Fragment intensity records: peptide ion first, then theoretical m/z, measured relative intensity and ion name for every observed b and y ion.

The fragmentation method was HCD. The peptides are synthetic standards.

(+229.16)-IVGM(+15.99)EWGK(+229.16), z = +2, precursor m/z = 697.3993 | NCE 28
(343.254,100) <b1>|(376.276,13) <y1>|
(433.297,32) <y2>|(442.323,53) <b2>|
(499.344,15) <b3>|(526.276,2) <y7++>|
(619.377,38) <y3>|(646.380,7) <b4>|
(748.419,14) <y4>|(775.422,11) <b5>|
(895.455,3) <y5>|(952.476,15) <y6>|
(961.501,4) <b6>|(1051.544,17) <y7>

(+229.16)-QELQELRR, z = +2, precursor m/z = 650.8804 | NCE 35
(175.119,100) <y1>|(358.229,15) <b1>|
(444.304,7) <y3>|(487.271,21) <b2>|
(563.825,11) <b7++>|(600.355,13) <b3>|
(728.414,14) <b4>|(814.489,6) <y6>|
(857.457,32) <b5>|(943.532,3) <y7>|
(970.541,15) <b6>|(1126.642,36) <b7>

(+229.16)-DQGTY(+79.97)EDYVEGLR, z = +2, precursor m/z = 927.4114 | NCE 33
(175.119,47) <y1>|(288.203,6) <y2>|
(345.197,68) <b1>|(345.224,32) <y3>|
(473.256,35) <b2>|(474.267,23) <y4>|
(530.277,11) <b3>|(573.336,10) <y5>|
(631.325,12) <b4>|(691.287,2) <y11++>|
(736.399,100) <y6>|(851.426,13) <y7>|
(874.355,6) <b5>|(980.468,6) <y8>|
(1003.397,11) <b6>|(1118.424,55) <b7>|
(1223.498,3) <y9>|(1281.487,14) <b8>|
(1324.546,4) <y10>|(1380.556,10) <b9>|
(1381.567,22) <y11>|(1509.626,17) <y12>|
(1566.620,4) <b11>|(1679.704,8) <b12>

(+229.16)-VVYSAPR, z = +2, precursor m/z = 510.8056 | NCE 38
(175.119,49) <y1>|(272.172,35) <y2>|
(329.239,79) <b1>|(343.209,13) <y3>|
(428.307,63) <b2>|(430.241,19) <y4>|
(591.370,48) <b3>|(593.304,41) <y5>|
(678.402,100) <b4>|(692.373,79) <y6>|
(749.440,71) <b5>

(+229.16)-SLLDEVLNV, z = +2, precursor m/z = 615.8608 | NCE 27
(118.086,3) <y1>|(232.129,45) <y2>|
(345.213,12) <y3>|(543.370,7) <b3>|
(658.397,10) <b4>|(787.440,67) <b5>|
(886.508,100) <b6>|(999.592,54) <b7>|
(1113.635,3) <b8>

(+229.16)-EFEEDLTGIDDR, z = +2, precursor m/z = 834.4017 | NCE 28
(175.119,45) <y1>|(290.146,100) <y2>|
(359.213,19) <b1>|(405.173,5) <y3>|
(506.281,7) <b2>|(575.278,4) <y5>|
(635.324,12) <b3>|(676.326,5) <y6>|
(764.366,8) <b4>|(789.410,45) <y7>|
(879.393,52) <b5>|(904.437,7) <y8>|
(992.477,10) <b6>|(1033.480,5) <y9>|
(1093.525,9) <b7>|(1150.547,9) <b8>|
(1162.522,3) <y10>|(1263.631,5) <b9>|
(1309.591,11) <y11>|(1378.658,38) <b10>|
(1493.684,15) <b11>

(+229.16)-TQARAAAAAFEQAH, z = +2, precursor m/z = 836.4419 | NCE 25
(156.077,81) <y1>|(227.114,32) <y2>|
(331.218,2) <b1>|(355.172,10) <y3>|
(459.276,2) <b2>|(484.215,5) <y4>|
(521.304,2) <b9++>|(594.838,3) <b10++>|
(631.283,6) <y5>|(659.359,17) <b11++>|
(686.415,2) <b4>|(702.321,4) <y6>|
(723.389,50) <b12++>|(758.907,100) <b13++>|
(773.358,5) <y7>|(844.395,3) <y8>|
(899.526,5) <b7>|(970.563,6) <b8>|
(986.469,3) <y10>|(1041.600,8) <b9>|
(1188.669,6) <b10>|(1317.711,12) <b11>|
(1445.770,10) <b12>|(1516.807,24) <b13>

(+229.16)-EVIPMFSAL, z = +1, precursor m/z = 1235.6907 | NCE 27
(359.213,6) <b1>|(437.239,1) <y4>|
(458.281,27) <b2>|(571.365,100) <b3>|
(665.333,21) <y6>|(668.418,3) <b4>|
(778.417,4) <y7>|(799.459,12) <b5>|
(946.527,16) <b6>|(1033.559,10) <b7>|
(1104.596,9) <b8>

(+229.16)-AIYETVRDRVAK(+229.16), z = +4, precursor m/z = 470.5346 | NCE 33
(301.207,11) <b1>|(351.745,35) <y4++>|
(358.231,6) <y7+++>|(376.276,28) <y1>|
(391.914,100) <y8+++>|(409.258,13) <y5++>|
(414.291,72) <b2>|(445.252,22) <b9+++>|
(447.313,28) <y2>|(501.954,6) <b11+++>|
(526.977,7) <y11+++>|(531.811,4) <b7++>|
(546.381,13) <y3>|(577.355,41) <b3>|
(589.324,31) <b8++>|(706.397,41) <b4>|
(807.445,9) <b5>

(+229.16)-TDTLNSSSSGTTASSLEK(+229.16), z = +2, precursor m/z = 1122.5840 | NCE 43
(331.218,17) <b1>|(376.276,46) <y1>|
(446.245,100) <b2>|(505.318,20) <y2>|
(547.292,45) <b3>|(618.402,8) <y3>|
(660.377,21) <b4>|(705.434,13) <y4>|
(774.419,30) <b5>|(792.466,12) <y5>|
(861.452,10) <b6>|(863.504,7) <y6>|
(948.484,5) <b7>|(964.551,4) <y7>|
(1035.516,3) <b8>|(1179.569,5) <b10>|
(1209.652,4) <y10>

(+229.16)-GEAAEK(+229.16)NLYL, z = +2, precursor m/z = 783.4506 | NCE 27
(287.192,2) <b1>|(295.165,2) <y2>|
(416.234,13) <b2>|(487.271,5) <b3>|
(522.808,12) <b6++>|(558.308,5) <b4>|
(579.830,16) <b7++>|(636.372,68) <b8++>|
(687.351,11) <b5>|(717.903,100) <b9++>|
(879.550,9) <y5>|(1008.593,2) <y6>|
(1079.630,4) <y7>|(1150.667,6) <y8>

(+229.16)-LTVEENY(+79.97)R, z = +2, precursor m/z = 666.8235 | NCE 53
(175.119,100) <y1>|(343.254,96) <b1>|
(418.149,18) <y2>|(444.302,100) <b2>|
(532.192,15) <y3>|(543.370,31) <b3>|
(661.234,3) <y4>|(672.413,25) <b4>|
(801.456,5) <b5>

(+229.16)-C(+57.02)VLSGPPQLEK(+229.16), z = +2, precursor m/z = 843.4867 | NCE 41
(376.276,38) <y1>|(390.201,100) <b1>|
(470.787,1) <y6++>|(489.269,52) <b2>|
(505.318,18) <y2>|(602.353,35) <b3>|
(618.402,15) <y3>|(689.385,24) <b4>|
(746.407,28) <b5>|(843.514,22) <y5>|
(940.567,16) <y6>|(997.588,8) <y7>|
(1068.571,5) <b8>|(1084.620,6) <y8>|
(1197.704,2) <y9>